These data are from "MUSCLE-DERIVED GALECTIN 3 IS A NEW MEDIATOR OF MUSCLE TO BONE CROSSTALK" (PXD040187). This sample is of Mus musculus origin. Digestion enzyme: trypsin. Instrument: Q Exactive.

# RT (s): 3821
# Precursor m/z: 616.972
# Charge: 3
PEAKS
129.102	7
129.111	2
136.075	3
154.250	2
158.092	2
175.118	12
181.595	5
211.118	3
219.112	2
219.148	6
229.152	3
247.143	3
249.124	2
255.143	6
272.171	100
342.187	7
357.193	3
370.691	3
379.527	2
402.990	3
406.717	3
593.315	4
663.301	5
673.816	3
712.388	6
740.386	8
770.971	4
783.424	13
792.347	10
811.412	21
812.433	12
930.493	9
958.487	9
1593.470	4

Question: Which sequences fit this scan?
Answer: ARNPPGFAFVEFEDPR [confident]

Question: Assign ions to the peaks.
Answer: 158.092 = y1-NH3, 175.118 = y1, 211.118 = b2-NH3, 219.112 = internal FA, 219.148 = internal FV-CO, 247.143 = internal FV, 255.143 = y2-NH3, 272.171 = y2, 342.187 = b3, 370.691 = b7++, 593.315 = b6, 663.301 = y5, 712.388 = a7, 740.386 = b7, 783.424 = a8, 792.347 = y6, 811.412 = b8, 930.493 = a9, 958.487 = b9

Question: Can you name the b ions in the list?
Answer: b3, b6, b7, b8 and b9.

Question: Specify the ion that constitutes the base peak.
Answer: The annotation at m/z 272.171 is y2, which stands for the last 2 residues (PR), charge 1+.

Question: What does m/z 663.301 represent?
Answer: m/z 663.301, ion y5, the last 5 residues (FEDPR), charge 1+.